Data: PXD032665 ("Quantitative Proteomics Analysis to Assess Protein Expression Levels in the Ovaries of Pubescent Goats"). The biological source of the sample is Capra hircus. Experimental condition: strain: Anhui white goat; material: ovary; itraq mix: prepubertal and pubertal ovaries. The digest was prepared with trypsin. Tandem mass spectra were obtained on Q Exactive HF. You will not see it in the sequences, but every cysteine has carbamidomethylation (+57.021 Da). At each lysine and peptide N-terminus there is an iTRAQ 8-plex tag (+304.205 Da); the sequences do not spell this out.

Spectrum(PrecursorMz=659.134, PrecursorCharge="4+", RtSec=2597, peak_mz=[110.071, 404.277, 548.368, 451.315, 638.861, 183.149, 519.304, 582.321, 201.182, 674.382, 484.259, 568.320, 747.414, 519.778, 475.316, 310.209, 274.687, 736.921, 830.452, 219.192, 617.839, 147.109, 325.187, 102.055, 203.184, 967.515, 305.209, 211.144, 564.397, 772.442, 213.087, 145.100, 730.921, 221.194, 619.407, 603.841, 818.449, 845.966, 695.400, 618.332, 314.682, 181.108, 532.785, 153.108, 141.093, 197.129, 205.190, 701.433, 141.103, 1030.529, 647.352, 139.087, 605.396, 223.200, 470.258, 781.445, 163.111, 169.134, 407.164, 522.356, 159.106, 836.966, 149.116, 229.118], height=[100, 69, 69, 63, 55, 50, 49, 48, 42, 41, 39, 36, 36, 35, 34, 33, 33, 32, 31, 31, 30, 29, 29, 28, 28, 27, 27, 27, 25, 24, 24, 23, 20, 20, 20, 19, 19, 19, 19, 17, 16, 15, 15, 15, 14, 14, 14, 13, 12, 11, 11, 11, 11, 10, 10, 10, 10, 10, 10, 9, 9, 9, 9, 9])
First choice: VAPEEHPVLLTEAPLNPKA [almost certain, 99%]
Mods: only the fixed ones | Elemental formula: C106[13C]14H197N29[15N]2O34 | Calculated mass: 2632.5050 Da | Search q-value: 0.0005
Fragment ions: 522.356 = y2, 619.407 = y3, 310.209 = y3++, 404.277 = b1, 475.316 = b2, 830.452 = b5, 967.515 = b6, 484.259 = b6++, 532.785 = b7++, 582.321 = b8++, 638.861 = b9++, 695.400 = b10++, 845.966 = b13++, 736.921 = b11-H2O++, 836.966 = b13-H2O++, 325.187 = internal-PLN, 102.055 = imm E, 110.071 = imm H, 305.209 = whole tag